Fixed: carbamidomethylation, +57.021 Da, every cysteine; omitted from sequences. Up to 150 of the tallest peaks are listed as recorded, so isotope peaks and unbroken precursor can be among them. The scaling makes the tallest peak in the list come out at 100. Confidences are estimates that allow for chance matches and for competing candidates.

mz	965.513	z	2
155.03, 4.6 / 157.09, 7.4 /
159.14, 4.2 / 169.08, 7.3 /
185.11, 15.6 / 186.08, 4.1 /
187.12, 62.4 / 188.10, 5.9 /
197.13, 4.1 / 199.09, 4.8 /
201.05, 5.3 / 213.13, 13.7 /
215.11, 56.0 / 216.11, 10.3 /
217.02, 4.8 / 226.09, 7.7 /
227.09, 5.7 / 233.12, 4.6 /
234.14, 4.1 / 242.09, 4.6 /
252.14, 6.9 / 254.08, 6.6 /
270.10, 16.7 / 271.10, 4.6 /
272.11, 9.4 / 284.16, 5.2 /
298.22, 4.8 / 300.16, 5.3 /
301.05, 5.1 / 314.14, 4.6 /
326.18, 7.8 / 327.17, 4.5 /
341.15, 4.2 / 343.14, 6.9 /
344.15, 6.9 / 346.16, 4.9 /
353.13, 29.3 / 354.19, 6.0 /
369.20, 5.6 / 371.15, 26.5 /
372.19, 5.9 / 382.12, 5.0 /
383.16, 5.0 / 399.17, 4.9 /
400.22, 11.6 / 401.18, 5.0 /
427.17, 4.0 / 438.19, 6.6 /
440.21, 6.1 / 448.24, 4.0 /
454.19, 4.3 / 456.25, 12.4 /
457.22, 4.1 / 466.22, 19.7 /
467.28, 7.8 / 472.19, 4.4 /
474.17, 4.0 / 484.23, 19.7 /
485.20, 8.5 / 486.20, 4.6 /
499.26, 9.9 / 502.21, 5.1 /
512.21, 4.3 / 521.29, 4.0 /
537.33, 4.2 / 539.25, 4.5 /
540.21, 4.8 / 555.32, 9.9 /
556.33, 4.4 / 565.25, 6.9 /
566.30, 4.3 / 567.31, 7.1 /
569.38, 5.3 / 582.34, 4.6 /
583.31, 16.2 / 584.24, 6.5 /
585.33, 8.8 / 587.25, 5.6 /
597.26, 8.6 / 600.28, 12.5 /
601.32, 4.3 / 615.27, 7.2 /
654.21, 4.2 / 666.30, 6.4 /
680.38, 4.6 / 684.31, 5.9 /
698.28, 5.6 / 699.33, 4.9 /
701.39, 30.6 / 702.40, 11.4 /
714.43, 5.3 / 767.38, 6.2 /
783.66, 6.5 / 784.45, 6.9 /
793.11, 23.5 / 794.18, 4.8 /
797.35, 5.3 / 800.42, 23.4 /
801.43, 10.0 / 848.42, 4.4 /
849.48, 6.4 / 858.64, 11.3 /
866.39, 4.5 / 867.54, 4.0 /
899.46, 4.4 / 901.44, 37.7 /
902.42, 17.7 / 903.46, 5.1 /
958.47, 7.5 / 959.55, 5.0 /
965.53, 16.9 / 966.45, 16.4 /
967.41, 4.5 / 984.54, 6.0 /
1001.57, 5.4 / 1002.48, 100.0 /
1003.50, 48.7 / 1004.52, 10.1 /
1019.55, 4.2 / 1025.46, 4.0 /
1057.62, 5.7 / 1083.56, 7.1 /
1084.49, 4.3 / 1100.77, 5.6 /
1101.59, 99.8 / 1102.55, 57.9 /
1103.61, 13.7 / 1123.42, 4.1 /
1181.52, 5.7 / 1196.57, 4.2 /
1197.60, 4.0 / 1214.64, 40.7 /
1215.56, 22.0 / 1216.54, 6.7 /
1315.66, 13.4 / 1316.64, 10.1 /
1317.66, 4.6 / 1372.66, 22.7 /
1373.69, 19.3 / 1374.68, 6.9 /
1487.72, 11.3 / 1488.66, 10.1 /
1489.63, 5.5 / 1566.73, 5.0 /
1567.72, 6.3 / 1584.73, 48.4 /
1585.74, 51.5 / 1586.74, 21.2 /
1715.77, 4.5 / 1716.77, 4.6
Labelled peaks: 185.11 = y1, 272.11 = y2, 400.22 = y3, 499.26 = y4, 600.28 = y5, 701.39 = y6, 800.42 = y7, 901.44 = y8, 1002.48 = y9, 1101.59 = y10, 1214.64 = y11, 1315.66 = y12, 1372.66 = y13, 1487.72 = y14, 1584.73 = y15, 793.11 = y15(2+), 1715.77 = y16, 858.64 = y16(2+), 215.11 = b2, 346.16 = b3, 615.27 = b6, 254.08 = y2-H2O, 382.12 = y3-H2O, 383.16 = y3-NH3, 582.34 = y5-H2O, 583.31 = y5-NH3, 684.31 = y6-NH3, 984.54 = y9-H2O, 1083.56 = y10-H2O, 1196.57 = y11-H2O, 1566.73 = y15-H2O, 1567.72 = y15-NH3, 197.13 = b2-H2O, 540.21 = b5-H2O, 597.26 = b6-H2O, 698.28 = b7-H2O, 187.12 = a2, 587.25 = a6, 584.24 = y5-NH3 iso1, 601.32 = y5 iso1, 702.40 = y6 iso1, 801.43 = y7 iso1, 902.42 = y8 iso1, 1003.50 = y9 iso1, 1102.55 = y10 iso1, 1215.56 = y11 iso1, 1316.64 = y12 iso1, 1373.69 = y13 iso1, 1488.66 = y14 iso1, 1585.74 = y15 iso1, 1716.77 = y16 iso1
Best match: TIMPDGTIVTTVTTVQSR[+10.0083]
Assignment confidence: 99%
Explained intensity: 60%
Protein match: Phospholipid transfer protein C2CD2L (C2CD2L, O14523)
Taxon: Homo sapiens
Residues the ladder does not order: T1-I2

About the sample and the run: Organism of origin: Homo sapiens. Mass spectrometer used: Orbitrap Fusion. MS2 resolution: low (0.5 m/z tolerance).